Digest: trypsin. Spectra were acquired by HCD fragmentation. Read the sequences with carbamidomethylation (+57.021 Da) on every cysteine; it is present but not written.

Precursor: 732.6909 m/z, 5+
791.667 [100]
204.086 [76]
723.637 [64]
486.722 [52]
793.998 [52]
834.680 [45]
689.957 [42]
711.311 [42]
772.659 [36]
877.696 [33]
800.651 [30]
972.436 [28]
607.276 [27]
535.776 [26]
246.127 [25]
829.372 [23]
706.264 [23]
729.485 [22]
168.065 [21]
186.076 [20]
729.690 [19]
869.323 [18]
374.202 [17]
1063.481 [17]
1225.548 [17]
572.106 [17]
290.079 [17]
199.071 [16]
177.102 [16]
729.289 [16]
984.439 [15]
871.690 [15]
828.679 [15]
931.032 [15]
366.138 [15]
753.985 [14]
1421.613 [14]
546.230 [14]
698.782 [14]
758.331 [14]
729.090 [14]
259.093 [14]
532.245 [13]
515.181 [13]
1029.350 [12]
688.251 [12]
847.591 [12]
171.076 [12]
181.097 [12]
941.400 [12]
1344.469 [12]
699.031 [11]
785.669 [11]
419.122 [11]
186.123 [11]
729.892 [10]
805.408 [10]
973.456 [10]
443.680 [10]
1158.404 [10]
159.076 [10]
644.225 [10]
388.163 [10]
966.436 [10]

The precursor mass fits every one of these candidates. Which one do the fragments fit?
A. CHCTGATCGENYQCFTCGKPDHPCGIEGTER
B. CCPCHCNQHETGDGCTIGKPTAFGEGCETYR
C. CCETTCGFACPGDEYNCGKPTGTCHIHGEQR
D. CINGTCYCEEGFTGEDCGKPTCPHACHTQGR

Answer: D
How many b and y ions match? 0 for A, 0 for B, 2 for C and 22 for D.

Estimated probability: 0.99
Marked peaks:
159.076  int. GT
186.123  int. GK
246.127  a2
259.093  int. EE
290.079  int. CE
388.163  b3
419.122  int. CEE
532.245  y9 2+
546.230  b5
688.251  b6-H2O
689.957  y18 3+
706.264  b6
711.311  y12 2+
723.637  y19 3+
729.090  precursor-H2O 5+
729.289  precursor-NH3 5+
729.485  precursor-NH3 5+ M+1
729.690  precursor-NH3 5+ M+2
729.892  precursor-NH3 5+ M+3
758.331  y6
772.659  y20 3+
791.667  y21 3+
829.372  y7
834.680  y22 3+
869.323  b7
877.696  y23 3+
931.032  y24 3+
941.400  y16 2+
966.436  y8
1029.350  b8
1063.481  y9
1158.404  b9
1344.469  b11
1421.613  y12